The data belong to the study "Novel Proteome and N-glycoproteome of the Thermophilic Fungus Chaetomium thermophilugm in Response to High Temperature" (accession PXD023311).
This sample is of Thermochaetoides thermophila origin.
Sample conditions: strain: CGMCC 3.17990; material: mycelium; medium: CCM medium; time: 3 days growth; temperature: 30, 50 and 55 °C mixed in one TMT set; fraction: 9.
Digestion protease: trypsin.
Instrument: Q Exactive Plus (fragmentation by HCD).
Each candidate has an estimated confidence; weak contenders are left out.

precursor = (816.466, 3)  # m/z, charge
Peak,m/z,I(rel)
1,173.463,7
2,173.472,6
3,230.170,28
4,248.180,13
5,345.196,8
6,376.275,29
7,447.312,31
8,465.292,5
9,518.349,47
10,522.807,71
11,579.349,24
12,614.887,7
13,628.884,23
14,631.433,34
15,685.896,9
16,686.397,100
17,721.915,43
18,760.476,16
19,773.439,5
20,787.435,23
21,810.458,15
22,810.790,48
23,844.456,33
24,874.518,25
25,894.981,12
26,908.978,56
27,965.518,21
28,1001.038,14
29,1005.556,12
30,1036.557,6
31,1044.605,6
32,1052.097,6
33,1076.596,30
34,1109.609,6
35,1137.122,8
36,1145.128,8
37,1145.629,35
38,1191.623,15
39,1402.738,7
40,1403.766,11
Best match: (tmt)-DNLK(tmt)DLVDAMNELAAK(tmt)
Assignment confidence: secure, 99%
PTMs: a TMT 6/10/11-plex tag on the N-terminus, a TMT 6/10/11-plex tag on K4 and a TMT 6/10/11-plex tag on K16
Calculated mass: 2446.3710 Da
Explained intensity: 86%
Cleavages seen: 13 of 15
Source protein: FAD-dependent oxidoreductase 2 FAD-binding domain-containing protein (CTHT_0020680, G0S3E1)
Observed mass: 2446.376 Da
Peak labels: 230.17 (intact tag), 345.20 (b1+), 376.28 (y1+), 447.31 (y2+), 465.29 (b4++), 518.35 (y3+), 522.81 (b5++), 579.35 (b6++), 628.88 (b7++), 631.43 (y4+), 686.40 (b8++), 721.92 (b9++), 760.48 (y5+), 787.44 (b10++), 810.46 (precursor-H2O+++), 810.79 (precursor-NH3+++), 844.46 (b11++), 874.52 (y6+), 908.98 (b12++), 965.52 (b13++), 1001.04 (b14++), 1005.56 (y7+), 1036.56 (b15++), 1044.61 (b5+), 1052.10 (y15++), 1076.60 (y8+), 1191.62 (y9+), 1403.77 (y11+)